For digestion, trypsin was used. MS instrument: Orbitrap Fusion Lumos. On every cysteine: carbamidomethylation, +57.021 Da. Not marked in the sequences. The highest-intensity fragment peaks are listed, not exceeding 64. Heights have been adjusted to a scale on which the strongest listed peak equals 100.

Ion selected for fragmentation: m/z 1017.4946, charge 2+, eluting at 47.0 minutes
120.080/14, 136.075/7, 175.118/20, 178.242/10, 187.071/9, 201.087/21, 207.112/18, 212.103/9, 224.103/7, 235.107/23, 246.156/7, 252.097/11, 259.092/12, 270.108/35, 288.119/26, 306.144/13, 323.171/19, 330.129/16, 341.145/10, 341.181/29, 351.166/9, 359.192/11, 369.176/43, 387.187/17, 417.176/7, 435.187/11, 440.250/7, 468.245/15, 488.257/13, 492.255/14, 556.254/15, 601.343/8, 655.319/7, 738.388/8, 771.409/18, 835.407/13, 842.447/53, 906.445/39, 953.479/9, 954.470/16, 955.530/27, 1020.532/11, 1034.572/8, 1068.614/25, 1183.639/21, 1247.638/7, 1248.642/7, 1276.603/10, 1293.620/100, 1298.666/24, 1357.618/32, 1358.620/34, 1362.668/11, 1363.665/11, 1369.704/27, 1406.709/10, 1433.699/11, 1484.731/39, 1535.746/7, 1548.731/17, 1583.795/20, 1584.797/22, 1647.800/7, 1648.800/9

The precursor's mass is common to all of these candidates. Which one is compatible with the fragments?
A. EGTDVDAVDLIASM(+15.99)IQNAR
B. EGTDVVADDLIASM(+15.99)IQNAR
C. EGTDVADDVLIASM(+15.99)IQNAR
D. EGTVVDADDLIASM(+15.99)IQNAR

EGTVVDADDLIASM(+15.99)IQNAR, candidate D.

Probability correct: 99%
Annotation:
- y1, 175.12
- b2, 187.07
- y2, 246.16
- b3-H2O, 270.11
- b3, 288.12
- a4, 359.19
- b4-H2O, 369.18
- b4, 387.19
- b5-H2O, 468.25
- y4, 488.26
- y5, 601.34
- y7-CH4SO, 771.41
- y7, 835.41
- y8-CH4SO, 842.45
- y8, 906.45
- y9-CH4SO, 955.53
- y10-CH4SO, 1068.61
- y11-CH4SO, 1183.64
- y11, 1247.64
- y11 isotope, 1248.64
- y12-CH4SO, 1298.67
- y12, 1362.67
- y12 isotope, 1363.67
- y13-CH4SO, 1369.70
- y13, 1433.70
- y14-CH4SO, 1484.73
- y14, 1548.73
- y15-CH4SO, 1583.80
- y15-CH4SO isotope, 1584.80
- y15, 1647.80
- y15 isotope, 1648.80
Likely also present: SFAEELPNENTFVSFM(+15.99)R, charge 2, m/z 1017.47; its peaks: b2 235.11, b3 306.14, b4 435.19, y4 556.25, y5 655.32, y11 1357.62